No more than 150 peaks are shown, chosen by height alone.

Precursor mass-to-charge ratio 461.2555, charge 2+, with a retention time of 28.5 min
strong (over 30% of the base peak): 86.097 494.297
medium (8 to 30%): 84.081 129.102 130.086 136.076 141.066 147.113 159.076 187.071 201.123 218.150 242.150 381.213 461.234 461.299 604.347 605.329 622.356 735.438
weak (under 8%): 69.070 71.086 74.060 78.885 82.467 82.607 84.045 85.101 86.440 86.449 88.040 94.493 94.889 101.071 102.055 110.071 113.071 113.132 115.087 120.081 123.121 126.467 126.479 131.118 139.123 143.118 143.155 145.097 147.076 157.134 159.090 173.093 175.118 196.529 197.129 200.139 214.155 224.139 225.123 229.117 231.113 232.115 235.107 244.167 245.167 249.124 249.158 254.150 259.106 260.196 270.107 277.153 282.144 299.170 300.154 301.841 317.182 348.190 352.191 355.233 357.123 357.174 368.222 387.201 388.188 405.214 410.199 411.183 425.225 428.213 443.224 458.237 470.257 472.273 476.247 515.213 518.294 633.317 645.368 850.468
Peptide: ADIQLYAK, 0.99
Molecular formula: C42H68N10O13 | Mass error: -0.3 ppm | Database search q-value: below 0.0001 | Protein: Importin N-terminal domain-containing protein (SMACR_04482, A0A8S9A044) | Residues: 533-540 | Protein's organism: Sordaria macrospora
Ions assigned: [(86.097, "Imm-L/I"), (494.297, "y4"), (622.356, "y5"), (218.150, "y2"), (187.071, "b2"), (159.076, "a2"), (381.213, "y3"), (242.150, "int. IQ"), (605.329, "y5-NH3"), (147.113, "y1"), (735.438, "y6"), (129.102, "y1-H2O"), (84.081, "Imm-K-NH3"), (201.123, "y2-NH3"), (136.076, "Imm-Y"), (130.086, "y1-NH3"), (355.233, "int. IQL"), (850.468, "y7"), (357.174, "int. DIQ"), (101.071, "Imm-Q"), (405.214, "int. QLY"), (277.153, "int. LY"), (200.139, "y2-H2O"), (476.247, "int. QLYA"), (470.257, "int. DIQL"), (300.154, "b3"), (84.045, "Imm-Q-NH3"), (368.222, "y6++"), (214.155, "int. IQ-CO"), (229.117, "int. DI"), (249.158, "int. LY-CO"), (348.190, "int. LYA"), (518.294, "int. IQLY"), (282.144, "b3-H2O"), (428.213, "b4"), (88.040, "Imm-D"), (235.107, "int. YA"), (411.183, "b4-NH3"), (410.199, "b4-H2O")]

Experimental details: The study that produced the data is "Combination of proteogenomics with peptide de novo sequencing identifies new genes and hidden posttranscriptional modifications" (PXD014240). Sample: Sordaria macrospora. Recorded for this sample: strain: R19027 (wild type); genotype: wild type; genome: PRJNA391581; material: mycelium; time: 7 days; medium: BMM liquid medium; method: trypsin digestion, pH 8. Enzymatic digestion was performed using trypsin.